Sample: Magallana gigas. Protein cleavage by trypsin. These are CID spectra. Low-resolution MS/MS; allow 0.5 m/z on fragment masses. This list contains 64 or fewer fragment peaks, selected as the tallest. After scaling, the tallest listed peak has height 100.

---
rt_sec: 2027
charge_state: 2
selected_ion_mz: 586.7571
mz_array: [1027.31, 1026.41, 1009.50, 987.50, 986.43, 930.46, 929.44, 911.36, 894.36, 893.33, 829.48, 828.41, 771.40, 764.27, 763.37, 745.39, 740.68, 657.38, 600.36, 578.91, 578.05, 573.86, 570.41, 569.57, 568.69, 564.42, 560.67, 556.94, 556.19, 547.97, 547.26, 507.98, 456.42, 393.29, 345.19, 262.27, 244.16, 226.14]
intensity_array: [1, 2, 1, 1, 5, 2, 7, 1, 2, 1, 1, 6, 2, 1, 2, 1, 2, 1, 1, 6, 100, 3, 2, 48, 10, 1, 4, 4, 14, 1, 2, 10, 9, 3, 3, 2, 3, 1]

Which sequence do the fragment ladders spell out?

With a charge of 2+, the precursor at m/z 586.7571 amounts to 1171.500 Da as a neutral molecule.

The y series goes from the C-terminus, and its starting value is water plus a proton (19.018):
y2 262.27: +243.25 = maybe D + K/Q, or E + N, or G + W, or R + S; order not shown
y3 393.29: +131.02 = M
y4 556.19: +162.90 = Y
y 828.41: +272.22 = a stretch that the mass alone does not identify
y 929.44: +101.03 = T
y 986.43: +56.99 = G
Interval from the last y ion to the full peptide (MH+): 186.08 = W

b ions: N-terminus first, starting mass one proton (1.007):
b 345.19: +344.18 = a stretch that the mass alone does not identify
b 1026.41: +681.22 = a stretch that the mass alone does not identify
From the final b ion to the whole peptide (MH+ minus water): 128.09 = K/Q

From b 1026.41, y 262.27 and the neutral mass: 115.17 = D

What the steps support is WGT(272.22 Da)YMD(K/Q); they leave the rest open.

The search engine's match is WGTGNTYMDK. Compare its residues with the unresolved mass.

GNT weighs 272.112, for the gap of 272.22.
Whole peptide: calculated 1171.497 Da, measured 1171.500.

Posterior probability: 0.99
Interpreted peaks: 262.27 [y_2+]; 345.19 [b_3+]; 393.29 [y_3+]; 456.42 [y_8-H2O++]; 556.19 [y_4+]; 578.05 [precursor-H2O++]; 828.41 [y_7+]; 829.48 [y_7+ isotope]; 929.44 [y_8+]; 930.46 [y_8+ isotope]; 986.43 [y_9+]; 987.50 [y_9+ isotope]; 1026.41 [b_9+]; 1027.31 [b_9+ isotope]